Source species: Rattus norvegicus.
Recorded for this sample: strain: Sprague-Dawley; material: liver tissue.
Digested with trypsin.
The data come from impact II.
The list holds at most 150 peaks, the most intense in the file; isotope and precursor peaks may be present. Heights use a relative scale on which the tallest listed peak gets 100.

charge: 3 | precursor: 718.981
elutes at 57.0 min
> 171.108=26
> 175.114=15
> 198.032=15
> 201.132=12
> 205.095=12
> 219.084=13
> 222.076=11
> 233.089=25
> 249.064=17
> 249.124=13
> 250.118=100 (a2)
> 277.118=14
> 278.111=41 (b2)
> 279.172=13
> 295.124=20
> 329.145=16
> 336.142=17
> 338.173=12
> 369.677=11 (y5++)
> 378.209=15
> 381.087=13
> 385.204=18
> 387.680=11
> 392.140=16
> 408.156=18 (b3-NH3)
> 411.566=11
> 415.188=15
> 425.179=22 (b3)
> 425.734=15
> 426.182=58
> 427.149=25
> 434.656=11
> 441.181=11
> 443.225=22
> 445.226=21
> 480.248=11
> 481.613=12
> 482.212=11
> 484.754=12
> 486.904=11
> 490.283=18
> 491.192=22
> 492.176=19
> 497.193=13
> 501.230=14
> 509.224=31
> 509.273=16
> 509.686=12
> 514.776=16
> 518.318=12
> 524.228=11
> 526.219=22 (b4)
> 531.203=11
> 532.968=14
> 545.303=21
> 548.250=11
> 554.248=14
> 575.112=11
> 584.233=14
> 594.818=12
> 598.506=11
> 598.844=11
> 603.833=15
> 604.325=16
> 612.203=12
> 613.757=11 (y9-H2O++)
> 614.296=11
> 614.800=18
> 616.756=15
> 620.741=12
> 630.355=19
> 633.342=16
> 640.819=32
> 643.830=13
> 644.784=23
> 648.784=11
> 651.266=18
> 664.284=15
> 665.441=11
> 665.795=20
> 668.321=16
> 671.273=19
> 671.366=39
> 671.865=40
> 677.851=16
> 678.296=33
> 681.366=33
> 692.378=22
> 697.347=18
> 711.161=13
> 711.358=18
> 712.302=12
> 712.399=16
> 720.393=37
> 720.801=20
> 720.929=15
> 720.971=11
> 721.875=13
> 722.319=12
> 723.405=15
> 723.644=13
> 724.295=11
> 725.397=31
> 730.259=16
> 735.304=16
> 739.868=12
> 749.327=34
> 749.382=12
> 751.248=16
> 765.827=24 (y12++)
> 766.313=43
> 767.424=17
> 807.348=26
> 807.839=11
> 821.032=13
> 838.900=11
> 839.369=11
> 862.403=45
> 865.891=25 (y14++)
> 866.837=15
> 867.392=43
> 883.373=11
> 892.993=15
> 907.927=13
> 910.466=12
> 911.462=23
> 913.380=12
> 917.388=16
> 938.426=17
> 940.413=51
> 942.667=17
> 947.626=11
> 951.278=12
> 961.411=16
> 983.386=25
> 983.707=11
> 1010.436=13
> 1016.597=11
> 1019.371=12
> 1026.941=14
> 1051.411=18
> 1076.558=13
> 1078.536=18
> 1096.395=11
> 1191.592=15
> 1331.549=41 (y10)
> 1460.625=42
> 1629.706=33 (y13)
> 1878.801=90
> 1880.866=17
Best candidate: NYFTVAQSEDFDEDYRR (90%)
Molecular formula: C94H131N25O34
Monoisotopic mass: 2153.9290 Da
Intensity explained: 12%
Backbone bonds with an ion: 6 of 16
Neutral mass: 2153.921 Da
Order taken from the database: N1-Y2, A6-Q7, S8-D12, E13-R17